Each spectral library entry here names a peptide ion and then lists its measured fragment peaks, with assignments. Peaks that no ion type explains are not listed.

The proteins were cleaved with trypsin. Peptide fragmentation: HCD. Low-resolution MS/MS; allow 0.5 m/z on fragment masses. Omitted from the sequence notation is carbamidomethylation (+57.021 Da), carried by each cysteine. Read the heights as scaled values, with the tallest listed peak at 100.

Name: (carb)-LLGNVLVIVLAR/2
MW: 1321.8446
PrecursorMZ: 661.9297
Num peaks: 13
129.11 100 a1
157.11 65 b1
175.13 36 y1
270.18 24 b2
299.22 26 a3
327.19 34 b3
571.42 29 y5
670.50 66 y6
671.52 37 y6 iso1
783.54 78 y7
996.76 26 y9
997.94 20 y9 iso1
1053.74 79 y10
Confidence: probable, 85%